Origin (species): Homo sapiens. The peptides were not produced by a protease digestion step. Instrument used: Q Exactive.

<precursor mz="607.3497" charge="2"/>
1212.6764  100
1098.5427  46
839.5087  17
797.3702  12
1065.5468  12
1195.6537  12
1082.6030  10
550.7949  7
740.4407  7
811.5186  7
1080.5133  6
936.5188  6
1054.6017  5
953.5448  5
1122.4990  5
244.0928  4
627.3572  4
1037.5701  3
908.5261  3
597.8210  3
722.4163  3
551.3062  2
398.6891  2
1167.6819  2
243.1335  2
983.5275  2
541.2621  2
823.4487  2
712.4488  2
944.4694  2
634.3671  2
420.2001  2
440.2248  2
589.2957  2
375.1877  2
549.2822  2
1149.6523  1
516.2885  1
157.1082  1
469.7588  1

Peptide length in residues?
Residue count: 11.

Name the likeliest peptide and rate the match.
RPSTGKIVNEL
Probability: 99%

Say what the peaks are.
y2-H2O at 243.1335, y3 at 375.1877, b6 at 627.3572, a7 at 712.4488, b7 at 740.4407, a8 at 811.5186, b8 at 839.5087, b9-NH3 at 936.5188, b9 at 953.5448, a10 at 1054.6017, b10 at 1082.6030

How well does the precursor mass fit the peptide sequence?
Referenced to the computed m/z of 607.3486, the error is +1.8 ppm.

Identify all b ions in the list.
b6, b7, b8, b9 and b10.

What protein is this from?
UBX domain-containing protein 2B (UBXN2B, Q14CS0), residues 78 to 88.

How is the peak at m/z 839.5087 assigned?
The ion at m/z 839.5087 is b8, corresponding to the first 8 residues (RPSTGKIV), charge 1+.